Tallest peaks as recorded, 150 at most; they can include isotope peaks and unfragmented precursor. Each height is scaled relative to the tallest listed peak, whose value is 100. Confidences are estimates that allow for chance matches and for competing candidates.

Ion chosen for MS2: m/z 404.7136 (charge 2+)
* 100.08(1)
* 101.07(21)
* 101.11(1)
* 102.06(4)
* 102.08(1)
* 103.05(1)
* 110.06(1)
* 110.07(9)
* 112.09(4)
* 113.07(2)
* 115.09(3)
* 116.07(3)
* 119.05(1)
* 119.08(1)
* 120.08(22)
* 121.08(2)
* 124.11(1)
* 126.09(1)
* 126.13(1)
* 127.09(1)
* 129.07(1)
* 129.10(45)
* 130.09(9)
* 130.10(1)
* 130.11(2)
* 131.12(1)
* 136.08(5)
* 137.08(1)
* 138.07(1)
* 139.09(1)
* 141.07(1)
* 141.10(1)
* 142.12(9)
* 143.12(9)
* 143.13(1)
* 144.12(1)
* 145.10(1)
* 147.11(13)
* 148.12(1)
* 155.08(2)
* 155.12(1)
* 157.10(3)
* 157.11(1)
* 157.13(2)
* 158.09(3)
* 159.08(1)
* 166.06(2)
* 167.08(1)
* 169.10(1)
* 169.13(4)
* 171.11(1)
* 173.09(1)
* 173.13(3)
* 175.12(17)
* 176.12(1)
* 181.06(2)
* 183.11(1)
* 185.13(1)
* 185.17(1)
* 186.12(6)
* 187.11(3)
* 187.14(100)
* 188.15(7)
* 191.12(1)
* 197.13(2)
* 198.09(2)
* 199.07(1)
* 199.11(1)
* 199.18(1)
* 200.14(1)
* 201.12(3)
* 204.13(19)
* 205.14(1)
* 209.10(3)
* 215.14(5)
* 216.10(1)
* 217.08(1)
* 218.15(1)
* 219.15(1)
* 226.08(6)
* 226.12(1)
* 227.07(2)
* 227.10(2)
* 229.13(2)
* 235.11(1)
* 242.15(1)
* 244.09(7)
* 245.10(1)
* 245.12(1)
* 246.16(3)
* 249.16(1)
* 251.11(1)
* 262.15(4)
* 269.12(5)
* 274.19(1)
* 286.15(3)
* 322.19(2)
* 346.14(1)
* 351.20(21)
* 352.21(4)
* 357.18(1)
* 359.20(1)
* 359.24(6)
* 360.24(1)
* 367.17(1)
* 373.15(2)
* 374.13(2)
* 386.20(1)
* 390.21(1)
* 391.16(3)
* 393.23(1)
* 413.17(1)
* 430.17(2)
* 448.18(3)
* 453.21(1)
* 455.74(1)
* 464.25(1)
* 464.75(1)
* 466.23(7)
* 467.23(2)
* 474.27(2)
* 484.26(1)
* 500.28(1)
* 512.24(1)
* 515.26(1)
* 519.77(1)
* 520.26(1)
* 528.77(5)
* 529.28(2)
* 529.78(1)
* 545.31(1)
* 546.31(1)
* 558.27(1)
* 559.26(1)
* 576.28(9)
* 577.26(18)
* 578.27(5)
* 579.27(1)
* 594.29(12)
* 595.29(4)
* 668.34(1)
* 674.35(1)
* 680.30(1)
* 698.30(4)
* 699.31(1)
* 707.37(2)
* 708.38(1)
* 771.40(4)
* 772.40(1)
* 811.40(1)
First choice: TIQDFGK
Match confidence: 99%
Close rivals: none in contention
PTMs: none
Explained intensity: 61%
Bonds covered: 6 of 6
Neutral mass: 807.413 Da
Order not shown by the fragments: none
Fragment assignments:
* 101.07 = imm Q
* 101.11 = imm K
* 102.08 = imm Q isotope
* 120.08 = imm F
* 121.08 = imm F isotope
* 129.10 = y1-H2O
* 130.09 = y1-NH3
* 130.11 = y1-H2O isotope
* 147.11 = y1
* 148.12 = y1 isotope
* 186.12 = y2-H2O
* 187.11 = y2-NH3
* 187.14 = a2
* 188.15 = a2 isotope
* 197.13 = b2-H2O
* 204.13 = y2
* 205.14 = y2 isotope
* 215.14 = b2
* 216.10 = int(QD-CO)
* 242.15 = int(IQ)
* 244.09 = int(QD)
* 245.10 = int(QD) isotope
* 351.20 = y3
* 352.21 = y3 isotope
* 357.18 = int(IQD)
* 391.16 = int(QDF)
* 466.23 = y4
* 467.23 = y4 isotope
* 576.28 = y5-H2O
* 577.26 = y5-NH3
* 578.27 = y5-NH3 isotope
* 579.27 = y5-NH3 2nd isotope
* 594.29 = y5
* 595.29 = y5 isotope
* 707.37 = y6
* 708.38 = y6 isotope

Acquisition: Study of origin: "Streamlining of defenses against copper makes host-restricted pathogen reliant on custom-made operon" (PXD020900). The specimen is from Bordetella bronchiseptica. Recorded for this sample: material: cells; medium: Stainer-Scholte medium. Cleavage enzyme: trypsin. The data come from Q Exactive.